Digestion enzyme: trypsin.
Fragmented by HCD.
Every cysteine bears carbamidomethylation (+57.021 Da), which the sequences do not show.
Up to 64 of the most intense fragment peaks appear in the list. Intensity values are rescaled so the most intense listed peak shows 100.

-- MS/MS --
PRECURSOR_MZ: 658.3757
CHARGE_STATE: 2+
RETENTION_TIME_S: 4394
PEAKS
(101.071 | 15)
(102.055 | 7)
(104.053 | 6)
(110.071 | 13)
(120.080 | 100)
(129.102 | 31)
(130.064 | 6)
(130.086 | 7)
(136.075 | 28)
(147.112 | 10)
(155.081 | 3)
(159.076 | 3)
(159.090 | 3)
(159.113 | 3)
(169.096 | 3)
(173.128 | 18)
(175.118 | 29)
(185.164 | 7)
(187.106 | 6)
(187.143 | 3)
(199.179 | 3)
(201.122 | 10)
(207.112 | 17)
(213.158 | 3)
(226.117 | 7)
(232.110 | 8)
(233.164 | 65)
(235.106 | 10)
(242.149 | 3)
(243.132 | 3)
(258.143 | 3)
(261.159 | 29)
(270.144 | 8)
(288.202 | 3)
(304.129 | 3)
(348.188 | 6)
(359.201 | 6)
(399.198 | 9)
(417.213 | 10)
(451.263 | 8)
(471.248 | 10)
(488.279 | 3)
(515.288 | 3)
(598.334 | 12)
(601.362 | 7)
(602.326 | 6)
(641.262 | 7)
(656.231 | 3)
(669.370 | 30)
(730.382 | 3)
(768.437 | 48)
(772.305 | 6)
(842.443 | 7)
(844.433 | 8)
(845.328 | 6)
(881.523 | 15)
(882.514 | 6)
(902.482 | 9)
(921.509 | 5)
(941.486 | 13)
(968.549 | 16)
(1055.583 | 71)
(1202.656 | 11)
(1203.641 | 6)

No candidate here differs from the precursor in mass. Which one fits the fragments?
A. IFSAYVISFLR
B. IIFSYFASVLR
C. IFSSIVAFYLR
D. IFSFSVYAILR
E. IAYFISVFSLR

C fits best. b and y ions matched to peaks: 7 for A, 4 for B, 12 for C, 8 for D and 5 for E.

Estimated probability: 99%
Peak identities:
120.080	F immonium
136.075	Y immonium
173.128	internal-SI-CO
175.118	y1
185.164	internal-IV-CO
201.122	internal-SI
207.112	internal-FS-CO
213.158	internal-IV
233.164	a2
235.106	internal-FS
261.159	b2
288.202	y2
348.188	b3
417.213	b4-H2O
451.263	y3
598.334	y4
669.370	y5
768.437	y6
881.523	y7
968.549	y8
1055.583	y9
1202.656	y10